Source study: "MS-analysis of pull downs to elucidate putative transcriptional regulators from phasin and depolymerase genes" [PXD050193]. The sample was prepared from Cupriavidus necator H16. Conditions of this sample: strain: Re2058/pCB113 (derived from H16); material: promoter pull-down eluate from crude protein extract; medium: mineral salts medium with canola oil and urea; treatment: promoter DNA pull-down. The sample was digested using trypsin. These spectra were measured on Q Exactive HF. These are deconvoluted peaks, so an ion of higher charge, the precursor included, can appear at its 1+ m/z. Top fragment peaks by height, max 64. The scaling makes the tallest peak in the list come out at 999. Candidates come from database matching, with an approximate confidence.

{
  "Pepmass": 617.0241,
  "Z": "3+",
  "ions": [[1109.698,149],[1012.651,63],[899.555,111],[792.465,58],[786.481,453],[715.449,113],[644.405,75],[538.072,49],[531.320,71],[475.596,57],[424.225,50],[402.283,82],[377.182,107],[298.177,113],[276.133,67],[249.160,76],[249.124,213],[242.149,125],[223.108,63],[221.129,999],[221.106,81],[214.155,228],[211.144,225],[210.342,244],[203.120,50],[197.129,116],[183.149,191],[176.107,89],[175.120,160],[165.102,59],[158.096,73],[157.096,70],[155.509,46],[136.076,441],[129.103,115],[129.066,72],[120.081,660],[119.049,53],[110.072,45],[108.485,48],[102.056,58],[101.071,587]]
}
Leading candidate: TFQLYSPLIAAIEVKR (almost certain)
PTMs: none
Chemical formula: C87H141N21O23
Error: -0.2 ppm
Backbone bonds with an ion: 11 of 15
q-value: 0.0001
Protein: Large ribosomal subunit protein bL19 (rplS, Q0KD78)
Protein positions: 77-92
Protein's organism: Cupriavidus necator
Measured neutral mass: 1848.050 Da
Stretches of unproven order: T1-F2, L4-S6, V14-K15
Assignments:
221.129  a2
120.081  Imm-F
101.071  Imm-Q
786.481  y7
136.076  Imm-Y
214.155  int. QL-CO
211.144  int. PL
249.124  b2
183.149  int. PL-CO
175.120  y1
1109.698  y10
242.149  int. QL
298.177  int. SPL
715.449  y6
899.555  y8
377.182  b3
402.283  y3
644.405  y5
531.320  y4
276.133  int. FQ
1012.651  y9
102.056  Imm-E
792.465  y14-NH3++